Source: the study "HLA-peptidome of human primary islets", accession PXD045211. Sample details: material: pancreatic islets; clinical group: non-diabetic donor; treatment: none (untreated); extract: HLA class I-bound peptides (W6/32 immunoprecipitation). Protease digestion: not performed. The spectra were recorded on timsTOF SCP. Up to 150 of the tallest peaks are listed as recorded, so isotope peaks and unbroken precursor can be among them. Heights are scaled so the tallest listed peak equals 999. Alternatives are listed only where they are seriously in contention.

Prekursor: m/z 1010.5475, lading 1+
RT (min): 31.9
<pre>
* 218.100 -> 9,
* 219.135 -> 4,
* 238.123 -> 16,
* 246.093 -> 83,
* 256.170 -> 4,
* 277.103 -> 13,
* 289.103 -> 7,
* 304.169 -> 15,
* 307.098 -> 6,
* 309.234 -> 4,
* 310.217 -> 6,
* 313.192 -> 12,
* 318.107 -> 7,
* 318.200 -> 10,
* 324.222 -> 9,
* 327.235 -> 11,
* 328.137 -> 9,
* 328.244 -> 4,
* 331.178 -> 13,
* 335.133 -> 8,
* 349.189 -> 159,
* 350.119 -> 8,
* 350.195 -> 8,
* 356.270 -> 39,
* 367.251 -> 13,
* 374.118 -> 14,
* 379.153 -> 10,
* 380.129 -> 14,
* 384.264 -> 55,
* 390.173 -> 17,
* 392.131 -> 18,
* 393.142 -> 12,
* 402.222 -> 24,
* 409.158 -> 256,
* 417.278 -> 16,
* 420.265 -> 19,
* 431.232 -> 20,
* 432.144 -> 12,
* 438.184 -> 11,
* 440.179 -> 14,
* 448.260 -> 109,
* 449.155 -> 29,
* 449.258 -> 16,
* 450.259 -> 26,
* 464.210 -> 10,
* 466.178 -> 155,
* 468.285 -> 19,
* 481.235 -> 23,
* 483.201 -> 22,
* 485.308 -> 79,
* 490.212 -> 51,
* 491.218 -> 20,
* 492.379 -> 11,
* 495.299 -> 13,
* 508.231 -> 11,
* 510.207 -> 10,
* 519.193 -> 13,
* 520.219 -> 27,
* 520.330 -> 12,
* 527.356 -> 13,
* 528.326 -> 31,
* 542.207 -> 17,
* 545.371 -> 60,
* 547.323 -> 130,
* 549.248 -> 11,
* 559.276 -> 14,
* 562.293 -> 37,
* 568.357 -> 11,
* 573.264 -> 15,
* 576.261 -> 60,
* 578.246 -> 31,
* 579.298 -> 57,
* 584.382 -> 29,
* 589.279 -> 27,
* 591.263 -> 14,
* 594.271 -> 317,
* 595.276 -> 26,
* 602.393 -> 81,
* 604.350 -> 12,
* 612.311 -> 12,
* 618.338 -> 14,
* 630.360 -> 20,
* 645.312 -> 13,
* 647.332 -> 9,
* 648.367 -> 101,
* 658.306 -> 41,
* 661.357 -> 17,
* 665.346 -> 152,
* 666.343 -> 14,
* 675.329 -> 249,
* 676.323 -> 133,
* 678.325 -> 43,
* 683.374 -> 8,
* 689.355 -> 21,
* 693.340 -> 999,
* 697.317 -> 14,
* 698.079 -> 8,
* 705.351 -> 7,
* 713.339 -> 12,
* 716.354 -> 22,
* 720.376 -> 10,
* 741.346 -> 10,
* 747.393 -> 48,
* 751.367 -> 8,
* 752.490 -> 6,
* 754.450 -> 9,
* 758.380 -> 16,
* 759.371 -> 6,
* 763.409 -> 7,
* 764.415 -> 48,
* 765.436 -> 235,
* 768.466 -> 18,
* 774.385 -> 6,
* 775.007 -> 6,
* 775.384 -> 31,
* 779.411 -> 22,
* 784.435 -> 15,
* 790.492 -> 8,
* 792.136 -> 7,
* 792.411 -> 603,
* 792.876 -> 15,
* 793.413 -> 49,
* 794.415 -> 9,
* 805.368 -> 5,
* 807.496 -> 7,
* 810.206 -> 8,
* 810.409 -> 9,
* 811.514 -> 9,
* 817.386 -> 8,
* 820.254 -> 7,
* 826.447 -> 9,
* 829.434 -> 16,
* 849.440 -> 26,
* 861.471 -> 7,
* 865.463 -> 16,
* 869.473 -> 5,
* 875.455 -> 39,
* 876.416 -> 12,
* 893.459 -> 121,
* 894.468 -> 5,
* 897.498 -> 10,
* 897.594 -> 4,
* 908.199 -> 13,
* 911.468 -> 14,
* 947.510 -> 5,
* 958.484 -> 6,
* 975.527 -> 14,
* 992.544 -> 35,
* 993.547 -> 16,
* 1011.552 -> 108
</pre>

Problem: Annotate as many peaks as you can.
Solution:
* 218.100 = a2
* 219.135 = y2
* 246.093 = b2
* 318.200 = y3
* 327.235 = int. KVV
* 328.244 = int. KVV M+1
* 349.189 = int. YGK
* 350.195 = int. YGK M+1
* 384.264 = int. GKVV
* 409.158 = b3
* 417.278 = y4
* 438.184 = a4
* 448.260 = int. YGKV
* 449.155 = b4-NH3
* 449.258 = int. YGKV M+1
* 466.178 = b4
* 527.356 = y5-H2O
* 545.371 = y5
* 576.261 = b5-H2O
* 584.382 = y6-H2O
* 594.271 = b5
* 595.276 = b5 M+1
* 602.393 = y6
* 665.346 = a6
* 666.343 = a6 M+1
* 675.329 = b6-H2O
* 676.323 = b6-NH3
* 693.340 = b6
* 764.415 = a7
* 765.436 = y7
* 774.385 = b7-H2O
* 775.384 = b7-NH3
* 792.411 = b7
* 793.413 = b7 M+1
* 794.415 = b7 M+2
* 865.463 = a8
* 875.455 = b8-H2O
* 876.416 = b8-NH3
* 893.459 = b8
* 894.468 = b8 M+1
* 992.544 = p-H2O
* 993.547 = p-H2O M+1

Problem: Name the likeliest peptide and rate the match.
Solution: NMYGKVVTV
How sure: 99%

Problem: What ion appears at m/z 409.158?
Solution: The signal at m/z 409.158 is annotated b3: the first 3 residues (NMY), charge 1+.

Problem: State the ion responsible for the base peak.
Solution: The peak at m/z 693.340 is assigned to b6, which represents the first 6 residues (NMYGKV), charge 1+.

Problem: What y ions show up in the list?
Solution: y2, y3, y4, y5, y6 and y7.

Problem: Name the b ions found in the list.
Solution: b2, b3, b4, b5, b6, b7 and b8.